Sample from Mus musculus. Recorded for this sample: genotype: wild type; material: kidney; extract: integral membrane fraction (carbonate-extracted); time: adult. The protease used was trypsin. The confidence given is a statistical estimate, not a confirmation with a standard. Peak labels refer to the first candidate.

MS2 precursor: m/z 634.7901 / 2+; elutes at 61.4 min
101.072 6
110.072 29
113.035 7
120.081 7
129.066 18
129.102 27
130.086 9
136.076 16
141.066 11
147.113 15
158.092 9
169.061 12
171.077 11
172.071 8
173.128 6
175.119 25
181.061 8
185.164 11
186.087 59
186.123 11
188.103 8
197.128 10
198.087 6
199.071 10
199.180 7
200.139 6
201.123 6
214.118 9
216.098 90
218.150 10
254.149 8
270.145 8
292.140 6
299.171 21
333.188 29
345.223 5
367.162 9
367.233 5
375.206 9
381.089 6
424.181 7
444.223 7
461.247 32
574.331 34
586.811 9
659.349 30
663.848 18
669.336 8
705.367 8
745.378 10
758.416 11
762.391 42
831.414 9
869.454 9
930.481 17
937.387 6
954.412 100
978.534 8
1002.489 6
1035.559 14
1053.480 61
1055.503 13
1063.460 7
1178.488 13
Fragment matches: imm. Q = 101.072 | y1-NH3 = 158.092 | y1 = 175.119 | a2 = 188.103 | b2-H2O = 198.087 | b2-NH3 = 199.071 | b2 = 216.098 | int. IQG = 299.171 | y3 = 333.188 | int. C[Carbamidomethyl]GM[Dioxidation] = 381.089 | y4-NH3 = 444.223 | y4 = 461.247 | y5 = 574.331 | y8-NH3 = 937.387 | y8 = 954.412 | y9 = 1053.480
Sequence: TNVC[Carbamidomethyl]GM[Dioxidation]IQGTR - 80%
Neutral mass: 1267.566 Da